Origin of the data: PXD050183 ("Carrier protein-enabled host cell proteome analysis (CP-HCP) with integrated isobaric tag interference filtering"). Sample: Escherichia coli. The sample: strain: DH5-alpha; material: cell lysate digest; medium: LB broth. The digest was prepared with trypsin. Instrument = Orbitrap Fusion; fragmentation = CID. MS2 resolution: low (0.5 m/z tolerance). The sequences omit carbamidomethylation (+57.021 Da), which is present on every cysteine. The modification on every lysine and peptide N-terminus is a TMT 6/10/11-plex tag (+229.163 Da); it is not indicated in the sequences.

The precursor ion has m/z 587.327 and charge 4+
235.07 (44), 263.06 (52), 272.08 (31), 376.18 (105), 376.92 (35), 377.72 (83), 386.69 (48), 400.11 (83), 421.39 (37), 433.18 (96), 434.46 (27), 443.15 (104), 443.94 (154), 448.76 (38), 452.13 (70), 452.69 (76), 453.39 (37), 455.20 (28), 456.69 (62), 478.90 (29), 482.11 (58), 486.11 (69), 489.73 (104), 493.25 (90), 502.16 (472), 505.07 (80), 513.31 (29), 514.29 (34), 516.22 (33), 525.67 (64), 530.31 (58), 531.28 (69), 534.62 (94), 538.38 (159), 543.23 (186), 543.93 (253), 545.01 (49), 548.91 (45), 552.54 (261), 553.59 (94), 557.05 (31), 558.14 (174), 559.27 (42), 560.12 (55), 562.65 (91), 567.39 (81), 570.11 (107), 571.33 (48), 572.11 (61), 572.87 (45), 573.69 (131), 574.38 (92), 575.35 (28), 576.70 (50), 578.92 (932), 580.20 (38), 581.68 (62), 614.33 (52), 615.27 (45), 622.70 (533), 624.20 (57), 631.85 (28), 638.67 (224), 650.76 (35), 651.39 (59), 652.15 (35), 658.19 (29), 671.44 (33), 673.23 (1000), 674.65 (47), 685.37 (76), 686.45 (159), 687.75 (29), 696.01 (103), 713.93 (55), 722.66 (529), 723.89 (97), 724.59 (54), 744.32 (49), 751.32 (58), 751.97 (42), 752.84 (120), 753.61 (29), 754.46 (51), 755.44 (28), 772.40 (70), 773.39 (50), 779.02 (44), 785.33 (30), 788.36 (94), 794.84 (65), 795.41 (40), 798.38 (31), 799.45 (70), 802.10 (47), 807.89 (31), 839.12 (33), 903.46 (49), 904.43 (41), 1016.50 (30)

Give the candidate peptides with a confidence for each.
#1 VLTQTMVTSADEGGLHTK (near certain)

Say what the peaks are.
376.18 is y1, 614.33 is y3, 578.92 is y9++, 622.70 is y10++, 673.23 is y11++, 722.66 is y12++, 788.36 is y13++, 671.44 is b4, 772.40 is b5, 903.46 is b6, 552.54 is b8++, 543.23 is b3 or y8++

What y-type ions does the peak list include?
y1, y3, y9, y10, y11, y12 and y13.

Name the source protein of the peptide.
Type II NADH:quinone oxidoreductase (ndh, P00393), residues 243 to 260.